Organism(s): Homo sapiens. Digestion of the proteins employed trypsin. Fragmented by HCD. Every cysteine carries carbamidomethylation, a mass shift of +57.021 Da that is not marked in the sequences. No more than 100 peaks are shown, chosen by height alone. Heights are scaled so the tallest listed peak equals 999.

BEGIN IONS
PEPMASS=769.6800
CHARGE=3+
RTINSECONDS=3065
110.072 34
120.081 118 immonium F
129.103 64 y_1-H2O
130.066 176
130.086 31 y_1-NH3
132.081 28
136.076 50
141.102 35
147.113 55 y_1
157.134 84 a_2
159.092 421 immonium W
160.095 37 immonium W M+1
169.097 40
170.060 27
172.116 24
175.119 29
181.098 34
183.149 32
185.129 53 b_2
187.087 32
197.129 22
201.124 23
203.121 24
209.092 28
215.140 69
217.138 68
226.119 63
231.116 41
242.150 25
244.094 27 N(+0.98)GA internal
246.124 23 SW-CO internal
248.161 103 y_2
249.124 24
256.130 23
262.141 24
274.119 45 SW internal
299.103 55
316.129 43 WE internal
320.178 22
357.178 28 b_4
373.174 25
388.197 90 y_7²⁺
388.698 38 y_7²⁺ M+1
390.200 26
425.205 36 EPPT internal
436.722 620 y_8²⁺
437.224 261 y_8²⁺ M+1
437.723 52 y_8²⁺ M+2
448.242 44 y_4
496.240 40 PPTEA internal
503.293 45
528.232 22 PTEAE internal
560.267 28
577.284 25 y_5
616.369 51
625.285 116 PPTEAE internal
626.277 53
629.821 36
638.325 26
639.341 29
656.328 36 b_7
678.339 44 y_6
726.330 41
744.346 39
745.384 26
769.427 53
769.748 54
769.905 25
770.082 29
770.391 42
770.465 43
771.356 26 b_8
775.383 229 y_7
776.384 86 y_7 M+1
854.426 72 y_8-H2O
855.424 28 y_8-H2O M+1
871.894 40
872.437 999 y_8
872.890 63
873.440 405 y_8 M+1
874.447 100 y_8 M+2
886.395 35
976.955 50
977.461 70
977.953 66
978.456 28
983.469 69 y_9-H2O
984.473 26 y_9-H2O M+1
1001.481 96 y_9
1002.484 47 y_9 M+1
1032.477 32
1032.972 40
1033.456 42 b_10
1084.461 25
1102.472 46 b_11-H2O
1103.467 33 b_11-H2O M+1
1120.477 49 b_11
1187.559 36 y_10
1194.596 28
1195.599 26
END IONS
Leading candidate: ALN(+0.98)GAEVDDFSWEPPTEAETK 99%
PTMs: deamidation on N3
Elemental formula: C101H147N23O39
Theoretical neutral mass: 2306.0227 Da
Error: -1.9 ppm
Share of listed intensity explained: 69%
Bond coverage: 14 of 20
Neutral mass: 2306.018 Da